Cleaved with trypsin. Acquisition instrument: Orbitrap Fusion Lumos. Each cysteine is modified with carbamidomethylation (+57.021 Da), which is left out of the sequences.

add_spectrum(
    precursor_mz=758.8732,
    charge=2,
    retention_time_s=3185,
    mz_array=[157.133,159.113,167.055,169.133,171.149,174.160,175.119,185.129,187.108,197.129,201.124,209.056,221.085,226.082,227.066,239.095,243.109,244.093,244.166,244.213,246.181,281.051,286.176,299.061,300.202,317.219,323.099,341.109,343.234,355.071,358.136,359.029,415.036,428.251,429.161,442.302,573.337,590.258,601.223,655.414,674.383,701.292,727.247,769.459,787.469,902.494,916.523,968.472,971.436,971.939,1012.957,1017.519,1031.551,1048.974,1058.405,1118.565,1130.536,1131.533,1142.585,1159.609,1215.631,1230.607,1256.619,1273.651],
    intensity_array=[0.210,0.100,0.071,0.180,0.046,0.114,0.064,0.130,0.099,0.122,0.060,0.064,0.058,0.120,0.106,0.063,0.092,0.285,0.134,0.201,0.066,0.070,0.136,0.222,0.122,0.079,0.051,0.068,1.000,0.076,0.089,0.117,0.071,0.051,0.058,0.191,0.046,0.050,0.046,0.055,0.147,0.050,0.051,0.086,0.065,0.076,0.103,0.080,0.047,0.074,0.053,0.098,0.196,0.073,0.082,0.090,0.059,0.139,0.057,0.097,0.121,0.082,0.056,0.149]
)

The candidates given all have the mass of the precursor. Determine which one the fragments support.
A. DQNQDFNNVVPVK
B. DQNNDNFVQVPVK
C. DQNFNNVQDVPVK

The peptide is DQNQDFNNVVPVK (A). Looking at matched b and y ions, we get 12 for A, 7 for B and 7 for C.

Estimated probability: 0.99
Peak identities: 246.181 -> y2, 343.234 -> y3, 442.302 -> y4, 655.414 -> y6, 769.459 -> y7, 916.523 -> y8, 1031.551 -> y9, 1159.609 -> y10, 1273.651 -> y11, 244.093 -> b2, 358.136 -> b3, 601.223 -> b5, 1142.585 -> y10-NH3, 1256.619 -> y11-NH3, 226.082 -> b2-H2O, 227.066 -> b2-NH3, 341.109 -> b3-NH3, 169.133 -> internal VP-CO, 197.129 -> internal VP, 243.109 -> internal QN